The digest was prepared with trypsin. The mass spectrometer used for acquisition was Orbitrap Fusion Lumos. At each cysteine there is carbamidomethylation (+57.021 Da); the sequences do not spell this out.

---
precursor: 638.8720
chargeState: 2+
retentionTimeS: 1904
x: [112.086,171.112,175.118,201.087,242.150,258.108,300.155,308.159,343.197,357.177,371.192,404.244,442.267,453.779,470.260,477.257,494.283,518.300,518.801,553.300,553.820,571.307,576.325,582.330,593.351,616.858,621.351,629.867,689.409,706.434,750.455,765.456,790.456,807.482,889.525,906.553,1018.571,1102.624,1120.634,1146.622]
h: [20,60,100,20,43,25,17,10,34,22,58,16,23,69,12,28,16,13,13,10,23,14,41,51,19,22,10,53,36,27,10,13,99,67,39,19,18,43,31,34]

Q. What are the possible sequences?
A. LGAEVTLVYRR
Confidence in the match: 99%

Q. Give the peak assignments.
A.
175.12 → y1
494.28 → y3
593.35 → y4
706.43 → y5
807.48 → y6
404.24 → y6²⁺
906.55 → y7
453.78 → y7²⁺
518.30 → y8²⁺
553.82 → y9²⁺
582.33 → y10²⁺
171.11 → b2
242.15 → b3
371.19 → b4
470.26 → b5
571.31 → b6
1102.62 → b10
477.26 → y3-NH3
576.33 → y4-NH3
689.41 → y5-NH3
790.46 → y6-NH3
889.53 → y7-NH3
1018.57 → y8-NH3
1146.62 → y10-NH3
553.30 → b6-H2O
765.46 → b8-H2O
343.20 → a4
442.27 → a5
629.87 → prec-H2O²⁺
201.09 → int(AE)
258.11 → int(GAE)
300.16 → int(AEV)
357.18 → int(GAEV)
112.09 → Imm-R-NH3
518.80 → y8²⁺ 13C

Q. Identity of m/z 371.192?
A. Identity of m/z 371.192: b4 - the first 4 residues (LGAE), charge 1+.

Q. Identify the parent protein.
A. Glutamate synthase (NADPH), homotetrameric (gltA, A0A2M8M717), residues 626 to 636; the same sequence is also encoded elsewhere (other genes: 3).